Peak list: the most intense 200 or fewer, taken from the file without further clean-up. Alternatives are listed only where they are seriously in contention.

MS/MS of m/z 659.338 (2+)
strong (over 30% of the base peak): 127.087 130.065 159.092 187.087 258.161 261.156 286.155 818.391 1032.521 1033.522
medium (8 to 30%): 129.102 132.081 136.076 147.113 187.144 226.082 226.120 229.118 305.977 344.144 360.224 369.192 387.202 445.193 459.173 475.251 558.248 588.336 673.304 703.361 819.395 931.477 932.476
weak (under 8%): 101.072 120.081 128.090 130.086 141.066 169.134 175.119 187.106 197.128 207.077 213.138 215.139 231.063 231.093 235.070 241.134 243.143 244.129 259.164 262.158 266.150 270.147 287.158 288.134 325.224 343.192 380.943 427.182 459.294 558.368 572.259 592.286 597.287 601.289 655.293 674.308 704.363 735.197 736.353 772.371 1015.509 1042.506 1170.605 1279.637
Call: VWTIDDLDVNK
Assignment confidence: 99%
Modifications: none; Elemental formula: C59H92N14O20; Matched intensity: 64%; Cleavages seen: 9 of 10; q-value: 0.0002; Protein match: Electron transfer flavoprotein small subunit (etfB1, Q188I4); Location: 203-213; Protein's organism: Clostridioides difficile; Measured neutral mass: 1316.661 Da; Residues whose order the peaks leave open: V1-W2
Peak assignments: [(129.102, "y1-H2O"), (130.086, "y1-NH3"), (147.113, "y1"), (159.092, "imm. W"), (187.144, "internal TI-CO"), (197.128, "internal TI-H2O"), (215.139, "internal TI"), (229.118, "internal ID"), (231.063, "internal DD"), (243.143, "y2-H2O"), (244.129, "y2-NH3"), (258.161, "a2"), (259.164, "a2 13C"), (261.156, "y2"), (262.158, "y2 13C"), (286.155, "b2"), (287.158, "b2 13C"), (288.134, "internal WT"), (344.144, "internal IDD"), (360.224, "y3"), (369.192, "b3-H2O"), (387.202, "b3"), (445.193, "internal TIDD"), (459.173, "internal DDLD"), (475.251, "y4"), (588.336, "y5"), (601.289, "y10-NH3^2"), (703.361, "y6"), (704.363, "y6 13C"), (818.391, "y7"), (819.395, "y7 13C"), (931.477, "y8"), (932.476, "y8 13C"), (1032.521, "y9"), (1033.522, "y9 13C")]

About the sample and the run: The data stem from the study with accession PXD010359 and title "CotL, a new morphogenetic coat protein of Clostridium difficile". Organism of origin: Clostridioides difficile 630. Sample conditions: strain: 630; material: spores; extract: total spore proteins, urea 8 M. Protease for the digest: trypsin. Fragmentation was carried out by HCD, with Q Exactive HF as the instrument.